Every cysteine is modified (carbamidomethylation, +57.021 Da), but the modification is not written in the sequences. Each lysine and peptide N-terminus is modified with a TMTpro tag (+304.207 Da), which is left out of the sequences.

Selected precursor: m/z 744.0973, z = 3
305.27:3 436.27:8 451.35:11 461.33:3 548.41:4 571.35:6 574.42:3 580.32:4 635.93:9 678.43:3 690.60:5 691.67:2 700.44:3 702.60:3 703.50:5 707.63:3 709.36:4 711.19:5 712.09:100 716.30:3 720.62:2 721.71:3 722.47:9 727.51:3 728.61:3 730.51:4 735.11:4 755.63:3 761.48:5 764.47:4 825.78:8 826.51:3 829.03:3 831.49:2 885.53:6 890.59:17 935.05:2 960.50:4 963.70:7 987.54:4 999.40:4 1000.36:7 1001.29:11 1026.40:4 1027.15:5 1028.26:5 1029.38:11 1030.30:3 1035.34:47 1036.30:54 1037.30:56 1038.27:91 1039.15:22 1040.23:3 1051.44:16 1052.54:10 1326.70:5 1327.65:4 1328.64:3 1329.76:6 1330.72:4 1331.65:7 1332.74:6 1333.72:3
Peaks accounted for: y1 +K at 451.35, y2 +E at 580.32, y3 +E at 709.36, y5^2 +EK at 635.93, y6^2 +E at 700.44, y7^2 +Q at 764.47, y8^2 +E at 829.03, y9^2 +L at 885.53, y10^2 +V at 935.05, b2 +GV at 461.33, b3 +L at 574.42, b4 +E at 703.50, b5 +Q at 831.49, b6 +E at 960.50, b8^2 +EK at 761.48, b10^2 +EE at 890.59
Call: GVLEQEEKEEK
Reliability: 0.90
Close rivals: none in contention
Elemental formula: C79[13C]21H167N17[15N]6O32; Monoisotopic mass: 2229.2674 Da; Explained intensity: 13%; Backbone bonds with an ion: 9 of 10; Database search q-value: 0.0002; Organism: Homo sapiens; Stretches of unproven order: E7-K8

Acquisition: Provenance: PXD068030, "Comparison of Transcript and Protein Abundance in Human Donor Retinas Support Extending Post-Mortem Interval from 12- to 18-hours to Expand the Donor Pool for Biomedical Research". Species: Homo sapiens. Sample details: material: retina (macular punch inferior to fovea); mixed in multiplex: post-mortem interval 12 h and 18 h, 7 donors; fraction: high pH fraction 24% acetonitrile. Proteolytic enzyme: trypsin. The instrument in this experiment was Orbitrap Eclipse; ions were fragmented by CID. Fragments were measured at unit resolution, so match them within 0.5 m/z.